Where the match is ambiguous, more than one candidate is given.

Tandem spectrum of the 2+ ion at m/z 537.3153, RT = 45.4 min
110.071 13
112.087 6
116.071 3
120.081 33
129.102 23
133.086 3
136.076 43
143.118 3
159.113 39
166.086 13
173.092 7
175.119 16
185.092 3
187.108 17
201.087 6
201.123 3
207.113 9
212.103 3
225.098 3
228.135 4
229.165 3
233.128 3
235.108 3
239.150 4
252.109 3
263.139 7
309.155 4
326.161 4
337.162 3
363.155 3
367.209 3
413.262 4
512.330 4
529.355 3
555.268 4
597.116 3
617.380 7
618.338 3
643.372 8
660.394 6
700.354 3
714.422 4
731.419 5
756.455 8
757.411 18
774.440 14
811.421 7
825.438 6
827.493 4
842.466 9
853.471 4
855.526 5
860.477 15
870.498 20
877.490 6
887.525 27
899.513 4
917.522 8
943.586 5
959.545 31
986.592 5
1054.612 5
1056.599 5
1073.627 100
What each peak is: 175.119 y1 +R | 529.355 y4 +VVR | 660.394 y5 +M | 774.440 y6 +N | 887.525 y7 +L | 986.592 y8 +V | 187.108 b2 +SV | 899.513 b8 | 413.262 y3-NH3 | 512.330 y4-NH3 | 643.372 y5-NH3 | 757.411 y6-NH3 | 870.498 y7-NH3 | 159.113 a2 | 1073.627 prec | 112.087 imm. R-NH3
Best candidate: SVLNMVVRR
Certainty: confident
Other possibilities: none close
Mods: none | Chemical formula: C45H84N16O12S | Calculated monoisotopic mass: 1072.6175 Da | Precursor mass error: -1.4 ppm | Protein match: Pre-rRNA-processing protein TSR1 homolog (TSR1, Q2NL82) | Residues: 592-600 | Taxon: Homo sapiens | Neutral mass: 1072.616 Da | Residues whose order the peaks leave open: V6-R8

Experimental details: Taxonomy: Homo sapiens. Conditions of this sample: material: lung tumor tissue; clinical group: non-small cell lung carcinoma; extract: MHC class I immunoprecipitation (W6/32), eluted peptides. Protease: none. For these measurements the instrument was orbitrap.